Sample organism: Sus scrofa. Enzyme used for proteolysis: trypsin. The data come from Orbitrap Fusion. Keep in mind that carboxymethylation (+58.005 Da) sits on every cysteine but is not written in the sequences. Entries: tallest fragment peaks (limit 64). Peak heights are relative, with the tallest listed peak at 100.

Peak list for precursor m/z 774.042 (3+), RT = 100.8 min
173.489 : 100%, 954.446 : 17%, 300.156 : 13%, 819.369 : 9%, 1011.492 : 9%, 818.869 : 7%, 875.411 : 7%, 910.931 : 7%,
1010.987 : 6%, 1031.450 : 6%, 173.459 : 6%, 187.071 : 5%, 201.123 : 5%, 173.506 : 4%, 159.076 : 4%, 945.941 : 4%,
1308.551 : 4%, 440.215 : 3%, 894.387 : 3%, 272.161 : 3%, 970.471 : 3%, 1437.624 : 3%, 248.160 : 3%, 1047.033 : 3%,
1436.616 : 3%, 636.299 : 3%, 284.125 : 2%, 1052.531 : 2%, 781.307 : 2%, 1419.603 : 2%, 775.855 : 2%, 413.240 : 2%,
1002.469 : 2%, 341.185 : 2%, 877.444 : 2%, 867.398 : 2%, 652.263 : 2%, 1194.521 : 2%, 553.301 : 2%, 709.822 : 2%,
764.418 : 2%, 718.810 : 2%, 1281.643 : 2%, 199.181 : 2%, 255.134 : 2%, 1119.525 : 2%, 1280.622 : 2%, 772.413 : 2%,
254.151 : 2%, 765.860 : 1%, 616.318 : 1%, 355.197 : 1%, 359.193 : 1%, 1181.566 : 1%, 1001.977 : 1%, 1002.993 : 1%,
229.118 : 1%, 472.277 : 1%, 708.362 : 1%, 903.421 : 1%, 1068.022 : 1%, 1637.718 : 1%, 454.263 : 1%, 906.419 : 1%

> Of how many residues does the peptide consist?
Length: 20 residues.

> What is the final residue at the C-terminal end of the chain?
K (lysine).

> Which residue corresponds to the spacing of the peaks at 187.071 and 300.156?
Observed difference: 113.085. Matching residue: leucine or isoleucine (L/I). Residue mass: 113.084.

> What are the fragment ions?
248.160 y(2) +TK, 652.263 y(5) +CNE, 781.307 y(6) +E, 894.387 y(7) +L, 1031.450 y(8) +H, 1194.521 y(9) +Y, 1308.551 y(10) +N, 1436.616 y(11) +Q, 718.810 y(11)^2, 818.869 y(13)^2 +SI, 875.411 y(14)^2 +L, 910.931 y(15)^2 +A, 954.446 y(16)^2 +S, 1010.987 y(17)^2 +L, 187.071 b(2) +DA, 300.156 b(3) +L, 413.240 b(4) +L, 359.193 y(3)-H2O, 945.941 y(16)-NH3^2, 1001.977 y(17)-H2O^2, 1002.469 y(17)-NH3^2, 553.301 b(6)-H2O, 159.076 a(2), 272.161 a(3), 819.369 y(13)^2 isotope, 1011.492 y(17)^2 isotope, 1437.624 y(11) isotope

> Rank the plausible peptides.
DALLSALSIQNYHLECNETK 0.99

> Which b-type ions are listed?
b2, b3 and b4.

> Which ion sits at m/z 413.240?
m/z 413.240 is labelled b(4), which refers to the first 4 residues (DALL), charge 1+.

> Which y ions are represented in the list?
y2, y5, y6, y7, y8, y9, y10, y11, y13, y14, y15, y16 and y17.

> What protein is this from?
Spectrin beta chain (A0A480YNX2), residues 958 to 977 (not unique: other genes encoding it, 11).